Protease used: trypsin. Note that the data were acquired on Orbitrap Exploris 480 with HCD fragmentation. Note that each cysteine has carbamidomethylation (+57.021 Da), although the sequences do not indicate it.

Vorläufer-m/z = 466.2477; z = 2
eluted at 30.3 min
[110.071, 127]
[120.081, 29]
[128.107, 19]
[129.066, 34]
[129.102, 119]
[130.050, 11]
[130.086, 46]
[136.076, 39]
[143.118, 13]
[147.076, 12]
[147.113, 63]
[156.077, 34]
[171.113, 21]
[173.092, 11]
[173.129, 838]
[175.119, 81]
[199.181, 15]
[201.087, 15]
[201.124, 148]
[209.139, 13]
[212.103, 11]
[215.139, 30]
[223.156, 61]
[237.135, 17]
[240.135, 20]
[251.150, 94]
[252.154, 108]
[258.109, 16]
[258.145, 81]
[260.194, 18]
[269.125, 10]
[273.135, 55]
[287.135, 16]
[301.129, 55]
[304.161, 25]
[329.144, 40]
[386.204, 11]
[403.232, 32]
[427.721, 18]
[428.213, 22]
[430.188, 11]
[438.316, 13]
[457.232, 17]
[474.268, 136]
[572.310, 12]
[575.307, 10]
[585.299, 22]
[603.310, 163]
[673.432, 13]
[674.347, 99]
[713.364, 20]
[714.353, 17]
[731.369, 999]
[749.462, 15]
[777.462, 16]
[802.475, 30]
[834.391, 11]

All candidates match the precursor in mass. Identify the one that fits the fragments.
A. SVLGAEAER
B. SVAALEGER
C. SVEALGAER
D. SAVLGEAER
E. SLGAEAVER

E, peptide SLGAEAVER. Matched ions (b and y): 2 for A, 5 for B, 2 for C, 4 for D and 9 for E.

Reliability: 99%
Peak labels: y1 = 175.12 | y2 = 304.16 | y3 = 403.23 | y4 = 474.27 | y5 = 603.31 | y6 = 674.35 | y7 = 731.37 | b2 = 201.12 | b3 = 258.15 | y2-17 = 287.14 | y3-17 = 386.20 | y5-18 = 585.30 | y7-18 = 713.36 | b3-18 = 240.14 | a2 = 173.13 | internal-GA = 129.07 | internal-LG-28 = 143.12 | internal-LG = 171.11 | internal-AE-28 = 173.09 | internal-AE = 201.09 | internal-GAE = 258.11 | internal-GAEA = 329.14